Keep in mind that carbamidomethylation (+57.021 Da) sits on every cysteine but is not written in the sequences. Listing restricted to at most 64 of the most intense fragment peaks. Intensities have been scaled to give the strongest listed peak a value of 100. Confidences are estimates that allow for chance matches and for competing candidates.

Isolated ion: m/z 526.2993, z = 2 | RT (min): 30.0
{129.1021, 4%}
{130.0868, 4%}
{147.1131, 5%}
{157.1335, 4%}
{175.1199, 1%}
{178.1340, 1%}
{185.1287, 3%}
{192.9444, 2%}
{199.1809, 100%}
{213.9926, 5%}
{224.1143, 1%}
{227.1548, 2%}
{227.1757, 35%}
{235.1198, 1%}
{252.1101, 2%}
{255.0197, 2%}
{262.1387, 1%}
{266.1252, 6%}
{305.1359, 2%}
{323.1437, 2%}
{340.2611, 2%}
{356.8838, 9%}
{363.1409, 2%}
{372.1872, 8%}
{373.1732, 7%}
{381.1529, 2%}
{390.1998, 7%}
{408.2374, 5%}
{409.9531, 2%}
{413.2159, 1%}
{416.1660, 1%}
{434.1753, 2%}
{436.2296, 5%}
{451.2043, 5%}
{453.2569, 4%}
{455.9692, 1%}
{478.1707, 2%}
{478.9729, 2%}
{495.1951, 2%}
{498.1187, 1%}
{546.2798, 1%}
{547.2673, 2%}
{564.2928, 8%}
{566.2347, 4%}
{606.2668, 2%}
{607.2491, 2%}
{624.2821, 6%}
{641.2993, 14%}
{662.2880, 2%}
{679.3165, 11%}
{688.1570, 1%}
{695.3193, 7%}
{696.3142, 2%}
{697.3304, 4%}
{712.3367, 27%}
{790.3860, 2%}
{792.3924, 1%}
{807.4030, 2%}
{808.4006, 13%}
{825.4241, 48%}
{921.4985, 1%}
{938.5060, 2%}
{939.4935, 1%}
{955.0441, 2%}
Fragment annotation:
y1 +K: 147.1131
y2 +D: 262.1387
y3 +Q: 390.1998
y5 +NH: 641.2993
y6 +A: 712.3367
y7 +L: 825.4241
y7^2+: 413.2159
y8 +I: 938.5060
b2 +LI: 227.1757
b3 +L: 340.2611
y1-H2O: 129.1021
y1-NH3: 130.0868
y3-H2O: 372.1872
y3-NH3: 373.1732
y5-NH3: 624.2821
y6-NH3: 695.3193
y7-H2O: 807.4030
y7-NH3: 808.4006
a2: 199.1809
internal LA-CO: 157.1335
internal LA: 185.1287
internal NH-CO: 224.1143
internal NH: 252.1101
internal HQ: 266.1252
internal HQD: 381.1529
internal LANH: 436.2296
internal ANHQ: 451.2043
internal NHQD: 495.1951
Ranking:
* LILANHQDK: almost certain
Calculated monoisotopic mass: 1050.5822 Da
Mass error: +1.8 ppm
Species: Homo sapiens
Order not shown by the fragments: N5-H6

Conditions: Source species: Homo sapiens. These are HCD spectra.